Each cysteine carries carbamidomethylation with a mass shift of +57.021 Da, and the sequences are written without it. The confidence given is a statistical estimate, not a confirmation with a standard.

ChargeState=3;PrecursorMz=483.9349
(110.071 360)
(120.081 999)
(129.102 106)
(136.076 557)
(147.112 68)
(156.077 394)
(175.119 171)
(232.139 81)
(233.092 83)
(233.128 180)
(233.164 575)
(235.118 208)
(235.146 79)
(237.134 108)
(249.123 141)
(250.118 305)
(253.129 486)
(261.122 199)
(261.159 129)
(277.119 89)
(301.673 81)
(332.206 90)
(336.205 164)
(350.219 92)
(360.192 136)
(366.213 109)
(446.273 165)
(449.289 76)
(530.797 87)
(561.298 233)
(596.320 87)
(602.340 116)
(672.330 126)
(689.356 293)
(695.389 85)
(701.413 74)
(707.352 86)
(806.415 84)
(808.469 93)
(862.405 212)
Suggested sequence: LFEPYVVHVLPH
Reliability: very high, 99%
Elemental formula: C72H104N16O16
Theoretical neutral mass: 1448.7816 Da
Precursor error: +0.9 ppm
Share of listed intensity explained: 71%
Bonds covered: 7 of 11
Source protein: Stalled ribosome sensor GCN1 (Gcn1, E9PVA8)
Residues: 1452-1463
Species: Mus musculus
Measured neutral mass: 1448.783 Da
Residues the ladder does not order: L1-F2, P4-V6, H8-V9
Fragment ions:
imm(H) 110.071
imm(F) 120.081
imm(Y) 136.076
y1 156.077
int. PY-CO 233.128
a2 233.164
y2-H2O 235.118
int. VH 237.134
int. FE-CO 249.123
y2 253.129
int. PY 261.122
b2 261.159
int. FE 277.119
y5++ 301.673
int. VVH 336.205
int. HVL 350.219
int. PYV 360.192
y3 366.213
int. VHVL 449.289
y9++ 530.797
int. PYVVH 596.320
y5 602.340
int. PYVVHV 695.389
y6 701.413

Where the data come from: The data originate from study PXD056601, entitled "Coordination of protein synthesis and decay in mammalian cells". The sample was taken from Mus musculus. Proteins were subjected to digestion with trypsin. How were the spectra acquired? On Orbitrap Exploris 480, using HCD.